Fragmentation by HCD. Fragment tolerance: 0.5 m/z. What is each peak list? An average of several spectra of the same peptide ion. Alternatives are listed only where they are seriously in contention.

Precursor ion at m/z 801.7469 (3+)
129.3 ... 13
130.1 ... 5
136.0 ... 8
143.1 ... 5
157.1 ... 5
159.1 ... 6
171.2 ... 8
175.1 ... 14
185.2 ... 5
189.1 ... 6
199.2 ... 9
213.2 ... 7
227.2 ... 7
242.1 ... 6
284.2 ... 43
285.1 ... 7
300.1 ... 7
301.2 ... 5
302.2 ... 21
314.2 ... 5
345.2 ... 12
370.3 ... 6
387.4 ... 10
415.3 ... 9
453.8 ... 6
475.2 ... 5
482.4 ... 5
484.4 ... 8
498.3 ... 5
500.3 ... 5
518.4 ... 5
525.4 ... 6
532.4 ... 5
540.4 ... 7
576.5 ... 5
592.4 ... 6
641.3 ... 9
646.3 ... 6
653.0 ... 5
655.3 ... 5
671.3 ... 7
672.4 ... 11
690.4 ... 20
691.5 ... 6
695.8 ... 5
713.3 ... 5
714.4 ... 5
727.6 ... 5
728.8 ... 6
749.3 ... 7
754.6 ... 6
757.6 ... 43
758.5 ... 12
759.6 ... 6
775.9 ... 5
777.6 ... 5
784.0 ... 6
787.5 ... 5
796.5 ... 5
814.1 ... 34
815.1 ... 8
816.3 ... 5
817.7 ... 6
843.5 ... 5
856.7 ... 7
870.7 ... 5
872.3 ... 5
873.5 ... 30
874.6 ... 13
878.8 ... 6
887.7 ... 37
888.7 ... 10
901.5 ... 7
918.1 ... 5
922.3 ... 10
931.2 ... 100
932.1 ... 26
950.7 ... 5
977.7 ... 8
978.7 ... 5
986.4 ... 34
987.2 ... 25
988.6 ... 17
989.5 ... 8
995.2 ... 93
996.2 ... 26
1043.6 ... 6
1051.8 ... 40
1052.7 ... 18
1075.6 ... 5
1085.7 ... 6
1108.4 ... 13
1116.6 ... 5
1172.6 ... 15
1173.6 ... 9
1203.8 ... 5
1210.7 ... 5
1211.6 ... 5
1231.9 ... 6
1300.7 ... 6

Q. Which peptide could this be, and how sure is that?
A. TSLLQSFIGRQPSDALPSNSER
Match confidence: high

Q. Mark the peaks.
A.
157.1 → y1-H2O
171.2 → b2-H2O
175.1 → y1
189.1 → b2
284.2 → b3-H2O
302.2 → b3
345.2 → y6²⁺
387.4 → a4
415.3 → b4
525.4 → b5-H2O
592.4 → y5
671.3 → y6-H2O
672.4 → y6-NH3
757.6 → y14²⁺
777.6 → b7
814.1 → y15²⁺
873.5 → y8
874.6 → y8 isotope
887.7 → y16²⁺
931.2 → y17²⁺
988.6 → y9
989.5 → y9 isotope
995.2 → y18²⁺
1051.8 → y19²⁺
1075.6 → y10
1085.7 → b10-H2O
1108.4 → y20²⁺
1172.6 → y11
1173.6 → y11 isotope
1231.9 → b11
1300.7 → y12

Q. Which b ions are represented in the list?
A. b2, b3, b4, b7 and b11.